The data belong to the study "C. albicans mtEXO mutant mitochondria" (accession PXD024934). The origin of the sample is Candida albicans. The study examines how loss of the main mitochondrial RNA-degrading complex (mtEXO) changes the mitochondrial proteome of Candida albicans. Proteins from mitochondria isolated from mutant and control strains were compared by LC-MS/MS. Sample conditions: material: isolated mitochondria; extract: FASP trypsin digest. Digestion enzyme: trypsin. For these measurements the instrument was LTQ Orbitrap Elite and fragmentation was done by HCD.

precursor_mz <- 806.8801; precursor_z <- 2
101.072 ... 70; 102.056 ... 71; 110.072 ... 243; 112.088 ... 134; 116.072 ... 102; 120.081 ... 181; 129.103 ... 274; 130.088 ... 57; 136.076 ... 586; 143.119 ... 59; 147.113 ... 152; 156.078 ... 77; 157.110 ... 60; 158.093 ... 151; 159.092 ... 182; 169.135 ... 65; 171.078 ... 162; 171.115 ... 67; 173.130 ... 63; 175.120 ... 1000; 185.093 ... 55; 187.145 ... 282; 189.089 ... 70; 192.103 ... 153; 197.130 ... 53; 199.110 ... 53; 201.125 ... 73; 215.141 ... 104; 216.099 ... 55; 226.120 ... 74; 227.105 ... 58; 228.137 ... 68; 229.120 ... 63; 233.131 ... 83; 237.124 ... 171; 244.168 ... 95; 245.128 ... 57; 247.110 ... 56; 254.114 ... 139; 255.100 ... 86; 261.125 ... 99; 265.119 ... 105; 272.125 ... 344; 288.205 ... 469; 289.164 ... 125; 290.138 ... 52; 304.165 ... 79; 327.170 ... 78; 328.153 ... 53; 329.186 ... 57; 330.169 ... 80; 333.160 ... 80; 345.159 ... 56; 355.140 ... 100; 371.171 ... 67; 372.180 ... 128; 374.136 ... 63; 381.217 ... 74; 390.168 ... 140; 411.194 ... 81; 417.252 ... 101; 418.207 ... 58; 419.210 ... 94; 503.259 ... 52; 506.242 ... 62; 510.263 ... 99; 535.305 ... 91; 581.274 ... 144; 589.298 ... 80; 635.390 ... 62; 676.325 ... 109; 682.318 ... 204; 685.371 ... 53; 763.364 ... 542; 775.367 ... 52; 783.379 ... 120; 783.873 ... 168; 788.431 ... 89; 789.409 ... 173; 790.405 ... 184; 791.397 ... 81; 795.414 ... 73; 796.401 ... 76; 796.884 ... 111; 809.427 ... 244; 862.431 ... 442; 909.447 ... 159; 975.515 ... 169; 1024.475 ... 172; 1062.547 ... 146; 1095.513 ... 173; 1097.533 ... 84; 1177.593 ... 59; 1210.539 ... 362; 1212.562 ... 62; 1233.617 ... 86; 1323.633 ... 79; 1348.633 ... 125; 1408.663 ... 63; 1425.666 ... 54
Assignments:
175.12  y1 +R
288.21  y2 +I
589.30  y5 +GED
676.33  y6 +S
763.36  y7 +S
862.43  y8 +V
975.52  y9 +L
1062.55  y10 +S
1233.62  y12 +GN
1348.63  y13 +N[+0.9840]
265.12  b2 +YT
1024.48  b10
1210.54  b12 +GE
157.11  y1-18
158.09  y1-17
247.11  b2-18
237.12  a2
374.14  internal-N[+0.9840]GNS
102.06  imm. E
112.09  imm. R-17
136.08  imm. Y
Match: YTN[+0.9840]GNSLVSSGEDIR, probability 95%
PTMs: deamidation on N3; Formula: C66H105N19O28; Calculated mass: 1611.7376 Da; Precursor mass error: +5.0 ppm; Share of listed intensity explained: 38%; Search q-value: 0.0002; Protein match: Late endosome and vacuole interface protein 10 (CAALFM_C101950CA, Q59TA3); Location: 69-83; Protein's organism: Candida albicans; Neutral mass: 1611.746 Da; Order taken from the database: Y1-T2, G4-N5, G11-E12